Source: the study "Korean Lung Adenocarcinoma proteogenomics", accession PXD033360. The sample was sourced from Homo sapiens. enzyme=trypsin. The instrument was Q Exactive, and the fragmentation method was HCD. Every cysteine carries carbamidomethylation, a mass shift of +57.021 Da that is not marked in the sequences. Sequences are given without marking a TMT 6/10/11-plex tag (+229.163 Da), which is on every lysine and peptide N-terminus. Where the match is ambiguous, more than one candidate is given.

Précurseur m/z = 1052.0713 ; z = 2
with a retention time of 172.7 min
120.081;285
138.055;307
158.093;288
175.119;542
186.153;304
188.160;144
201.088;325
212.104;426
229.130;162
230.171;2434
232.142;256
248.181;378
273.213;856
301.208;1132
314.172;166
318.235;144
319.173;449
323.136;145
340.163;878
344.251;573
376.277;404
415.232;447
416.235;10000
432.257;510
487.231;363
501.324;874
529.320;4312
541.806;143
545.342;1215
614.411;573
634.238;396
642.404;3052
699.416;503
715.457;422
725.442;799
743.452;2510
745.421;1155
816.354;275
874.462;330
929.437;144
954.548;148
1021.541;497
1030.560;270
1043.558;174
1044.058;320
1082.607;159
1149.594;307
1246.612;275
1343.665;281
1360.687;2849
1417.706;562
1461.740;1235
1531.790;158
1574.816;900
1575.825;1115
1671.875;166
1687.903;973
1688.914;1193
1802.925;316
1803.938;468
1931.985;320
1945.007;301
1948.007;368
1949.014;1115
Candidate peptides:
1. ADIITPNQFEAELLSGR (0.99)
Modified residues: only the fixed ones
Elemental formula: C90[13C]4H152N23[15N]O30
Monoisotopic mass: 2102.1211 Da
Cleavages seen: 14 of 16
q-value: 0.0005
Species: Homo sapiens
Neutral mass: 2102.128 Da
Peptide ends: one end was not made by the enzyme
Labelled peaks: 416.24 b2, 529.32 b3, 642.40 b4, 1360.69 y12, 743.45 b5, 230.17 intact tag, 1461.74 y13, 545.34 y5, 1688.91 y15 13C, 745.42 y7, 301.21 b1, 1575.83 y14 13C, 1687.90 y15, 1574.82 y14, 340.16 internal PNQ, 501.32 a3, 273.21 a1, 725.44 b5-H2O, 614.41 a4, 175.12 y1, 432.26 y4, 1021.54 y9, 1803.94 y16 13C, 319.17 y3, 415.23 y4-NH3, 212.10 internal PN, 715.46 a5, 487.23 internal PNQF, 874.46 y8, 201.09 internal EA, 1044.06 precursor-NH3++ 13C, 1802.93 y16, 1149.59 y10, 158.09 y1-NH3, 120.08 imm. F, 1343.67 y12-NH3, 1246.61 y11-NH3, 232.14 y2, 1043.56 precursor-NH3++, 1671.88 b13, 314.17 internal AEL, 1082.61 b8, 954.55 b7